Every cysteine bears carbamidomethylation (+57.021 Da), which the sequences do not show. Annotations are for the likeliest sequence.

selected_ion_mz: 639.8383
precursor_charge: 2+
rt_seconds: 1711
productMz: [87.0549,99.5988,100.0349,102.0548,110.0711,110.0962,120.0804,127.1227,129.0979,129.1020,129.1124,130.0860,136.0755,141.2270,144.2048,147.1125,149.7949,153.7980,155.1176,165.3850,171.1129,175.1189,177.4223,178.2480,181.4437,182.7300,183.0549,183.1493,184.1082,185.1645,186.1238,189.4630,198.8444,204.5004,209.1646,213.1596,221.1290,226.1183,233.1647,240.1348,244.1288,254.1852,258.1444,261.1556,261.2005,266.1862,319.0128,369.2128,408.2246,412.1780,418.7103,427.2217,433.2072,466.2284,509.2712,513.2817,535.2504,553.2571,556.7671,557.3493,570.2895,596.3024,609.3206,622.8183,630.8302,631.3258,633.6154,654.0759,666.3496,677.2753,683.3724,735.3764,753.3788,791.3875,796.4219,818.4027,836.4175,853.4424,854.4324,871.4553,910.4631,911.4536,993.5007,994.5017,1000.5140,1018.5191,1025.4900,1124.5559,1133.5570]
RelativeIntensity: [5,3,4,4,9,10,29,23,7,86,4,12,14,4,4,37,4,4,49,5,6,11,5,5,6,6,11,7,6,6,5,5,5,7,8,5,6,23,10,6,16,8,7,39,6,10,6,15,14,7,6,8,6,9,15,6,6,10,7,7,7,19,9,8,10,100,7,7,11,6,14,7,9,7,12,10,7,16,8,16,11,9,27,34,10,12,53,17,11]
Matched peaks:
147.1125: y(1)
261.1556: y(2)
408.2246: y(3)
509.2712: y(4)
596.3024: y(5)
796.4219: y(7)
910.4631: y(8)
1025.4900: y(9)
1124.5559: y(10)
155.1176: b(1)
254.1852: b(2)
369.2128: b(3)
570.2895: b(5)
683.3724: b(6)
871.4553: b(8)
1018.5191: b(9)
129.1020: y(1)-H2O
130.0860: y(1)-NH3
244.1288: y(2)-NH3
466.2284: b(4)-NH3
553.2571: b(5)-NH3
666.3496: b(6)-NH3
753.3788: b(7)-NH3
853.4424: b(8)-H2O
854.4324: b(8)-NH3
427.2217: b(8)-H2O^2
1000.5140: b(9)-H2O
127.1227: a(1)
630.8302: precursor-H2O^2
631.3258: precursor-NH3^2
87.0549: imm(N)
120.0804: imm(F)
Call: [+26.0157]-KVDNSLSTFNK
Assignment confidence: 90%
Precursor error: +0.4 ppm; Explained intensity: 61%; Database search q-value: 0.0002; Residues the ladder does not order: none

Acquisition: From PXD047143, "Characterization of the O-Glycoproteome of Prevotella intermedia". The sample analysed here came from Prevotella intermedia ATCC 25611 = DSM 20706. Sample conditions: strain: ATCC 25611. Digestion was done with trypsin. What were the spectra measured on? Orbitrap Fusion Lumos.